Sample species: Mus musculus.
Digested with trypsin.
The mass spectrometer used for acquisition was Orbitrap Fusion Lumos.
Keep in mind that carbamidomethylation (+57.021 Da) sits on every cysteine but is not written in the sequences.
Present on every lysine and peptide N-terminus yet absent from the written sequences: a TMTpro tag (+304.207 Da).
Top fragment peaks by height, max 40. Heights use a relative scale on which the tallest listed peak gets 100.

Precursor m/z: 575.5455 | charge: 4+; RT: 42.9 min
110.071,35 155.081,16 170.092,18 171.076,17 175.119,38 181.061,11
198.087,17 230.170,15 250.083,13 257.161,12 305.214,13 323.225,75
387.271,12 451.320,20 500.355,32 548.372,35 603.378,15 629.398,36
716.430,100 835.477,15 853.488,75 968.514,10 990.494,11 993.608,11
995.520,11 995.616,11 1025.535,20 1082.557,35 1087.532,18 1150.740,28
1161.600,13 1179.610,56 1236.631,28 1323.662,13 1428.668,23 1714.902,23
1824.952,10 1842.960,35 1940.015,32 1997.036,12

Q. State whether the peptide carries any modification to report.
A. None to report.

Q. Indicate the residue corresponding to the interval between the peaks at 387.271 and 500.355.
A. Here the gap is 113.084, a match for leucine or isoleucine (L/I) with its residue mass of 113.084.

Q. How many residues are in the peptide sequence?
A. Residues: 21.

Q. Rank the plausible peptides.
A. QSSGPGASSGPGGDHSELIVR
Estimated confidence: secure

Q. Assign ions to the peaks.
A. 110.071 -> Imm-H, 155.081 -> int. GP, 175.119 -> y1+, 257.161 -> y2-NH3+, 305.214 -> intact tag, 387.271 -> y3+, 500.355 -> y4+, 629.398 -> y5+, 716.430 -> y6+, 835.477 -> y7-H2O+, 853.488 -> y7+, 968.514 -> y8+, 1025.535 -> y9+, 1082.557 -> y10+, 1161.600 -> y11-H2O+, 1179.610 -> y11+, 1236.631 -> y12+, 1323.662 -> y13+, 1428.668 -> b14-H2O+

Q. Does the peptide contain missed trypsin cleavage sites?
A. No missed cleavages.

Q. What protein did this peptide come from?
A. Isoform 2 of Elongation factor 1-delta (Eef1d, P57776-2), residues 39 to 59.

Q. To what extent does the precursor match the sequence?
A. m/z calculated: 575.5454. Resulting error: +0.2 ppm.